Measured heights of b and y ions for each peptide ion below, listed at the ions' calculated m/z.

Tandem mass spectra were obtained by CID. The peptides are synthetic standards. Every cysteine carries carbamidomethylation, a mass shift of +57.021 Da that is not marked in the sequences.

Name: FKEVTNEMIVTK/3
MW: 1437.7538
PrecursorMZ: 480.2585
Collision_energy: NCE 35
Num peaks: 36
138.589 1 b2++
147.113 7 y1
174.118 1 y3++
203.110 1 b3++
230.660 9 y4++
248.160 19 y2
252.644 1 b4++
276.171 10 b2
296.180 12 y5++
303.168 7 b5++
347.229 63 y3
360.190 13 b6++
360.702 8 y6++
405.213 6 b3
417.723 36 y7++
424.711 73 b7++
460.313 97 y4
468.247 63 y8++
490.231 7 b8++
504.282 15 b4
517.781 3 y9++
546.773 8 b9++
582.302 16 y10++
591.353 100 y5
596.308 6 b10++
605.329 29 b5
646.350 24 y11++
646.831 24 b11++
719.372 7 b6
720.396 45 y6
834.439 16 y7
848.415 15 b7
935.487 1 y8
979.455 6 b8
1092.539 2 b9
1191.608 1 b10

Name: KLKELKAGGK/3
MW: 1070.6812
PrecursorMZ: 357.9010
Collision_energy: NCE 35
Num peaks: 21
131.081 2 y3++
147.113 3 y1
204.134 2 y2
230.648 5 y5++
242.186 6 b2
250.166 2 b4++
261.156 5 y3
287.190 100 y6++
306.708 2 b5++
332.193 29 y4
370.281 3 b3
406.274 2 b7++
415.758 18 y8++
460.288 4 y5
463.295 11 b9++
472.300 66 y9++
499.324 15 b4
573.372 1 y6
612.408 1 b5
702.414 3 y7
740.503 1 b6

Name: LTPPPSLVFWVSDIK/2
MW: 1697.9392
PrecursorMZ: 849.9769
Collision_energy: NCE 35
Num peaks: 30
260.197 32 y2
312.192 3 b3
375.224 5 y3
409.245 4 b4
447.740 2 y7++
462.256 16 y4
497.274 1 y8++
506.297 4 b5
553.816 1 y9++
561.324 10 y5
593.329 4 b6
645.858 100 y11++
706.413 21 b7
747.404 20 y6
793.435 75 y14++
805.482 34 b8
894.472 34 y7
952.550 15 b9
993.540 38 y8
1106.625 9 y9
1138.630 5 b10
1193.656 6 y10
1237.698 11 b11
1290.709 48 y11
1324.730 7 b12
1387.762 88 y12
1439.757 24 b13
1484.815 71 y13
1552.841 9 b14
1585.862 1 y14

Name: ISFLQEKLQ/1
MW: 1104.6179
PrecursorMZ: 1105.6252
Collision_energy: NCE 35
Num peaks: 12
348.192 2 b3
388.255 4 y3
461.276 2 b4
517.298 4 y4
589.334 4 b5
645.357 3 y5
718.377 12 b6
758.441 4 y6
846.472 19 b7
905.509 5 y7
959.556 100 b8
992.541 1 y8

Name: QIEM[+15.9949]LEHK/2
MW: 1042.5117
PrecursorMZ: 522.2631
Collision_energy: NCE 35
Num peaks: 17
147.113 2 y1
242.150 12 b2
284.172 19 y2
337.171 5 y5++
371.193 4 b3
401.692 12 y6++
413.214 100 y3
449.210 22 b7++
458.234 60 y7++
518.228 3 b4
526.298 5 y4
631.312 6 b5
673.334 13 y5
760.355 13 b6
802.376 49 y6
897.413 27 b7
915.460 17 y7

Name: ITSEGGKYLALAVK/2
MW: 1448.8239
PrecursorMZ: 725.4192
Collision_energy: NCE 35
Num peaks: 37
215.139 3 b2
246.181 7 y2
302.171 1 b3
317.218 10 y3
337.179 1 b7++
389.247 1 y7++
418.711 1 b8++
430.302 7 y4
431.214 5 b4
453.295 1 y8++
475.253 1 b9++
481.805 2 y9++
488.235 2 b5
501.340 12 y5
510.316 10 y10++
510.772 10 b10++
545.257 3 b6
567.314 6 b11++
574.837 8 y11++
614.424 11 y6
618.353 100 y12++
652.366 2 b13++
668.877 74 y13++
673.352 12 b7
777.487 32 y7
836.415 7 b8
905.582 8 y8
949.499 7 b9
962.603 15 y9
1019.625 40 y10
1020.536 37 b10
1133.620 12 b11
1148.667 8 y11
1204.657 20 b12
1235.699 22 y12
1303.726 15 b13
1336.747 1 y13

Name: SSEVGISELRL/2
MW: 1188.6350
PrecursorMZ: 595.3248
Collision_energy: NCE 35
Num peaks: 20
175.071 1 b2
288.203 9 y2
304.114 7 b3
401.287 7 y3
403.182 14 b4
443.771 1 y8++
460.204 7 b5
508.293 6 y9++
529.777 100 b10++
551.809 2 y10++
573.288 22 b6
617.362 44 y5
660.320 4 b7
730.446 13 y6
787.467 40 y7
789.362 5 b8
886.536 11 y8
902.447 7 b9
1015.578 2 y9
1058.548 3 b10

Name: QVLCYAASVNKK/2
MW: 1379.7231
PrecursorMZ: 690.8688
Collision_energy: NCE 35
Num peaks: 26
228.134 15 b2
275.208 8 y2
341.218 26 b3
359.216 3 y7++
389.251 25 y3
440.748 4 y8++
488.319 18 y4
501.249 9 b4
520.763 41 y9++
575.351 69 y5
577.305 74 y10++
617.816 13 b11++
626.840 12 y11++
646.388 77 y6
664.312 18 b5
717.425 94 y7
735.349 12 b6
806.387 12 b7
880.489 92 y8
893.419 6 b8
992.487 5 b9
1040.519 85 y9
1106.530 5 b10
1153.603 100 y10
1234.625 11 b11
1252.672 5 y11

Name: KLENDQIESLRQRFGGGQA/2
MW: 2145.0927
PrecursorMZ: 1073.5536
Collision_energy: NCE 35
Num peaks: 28
371.229 1 b3
389.178 1 y5
485.272 1 b4
529.262 1 b9++
536.246 2 y6
545.299 1 y10++
588.815 7 y11++
600.299 13 b5
653.337 1 y12++
692.347 7 y7
709.879 4 y13++
728.357 3 b6
773.908 100 y14++
805.934 8 b13++
820.406 9 y8
831.421 11 y15++
841.441 5 b7
879.468 10 b14++
888.443 50 y16++
907.979 5 b15++
936.490 5 b16++
952.964 8 y17++
965.000 13 b17++
970.484 12 b8
976.507 3 y9
1009.506 20 y18++
1029.030 23 b18++
1057.516 10 b9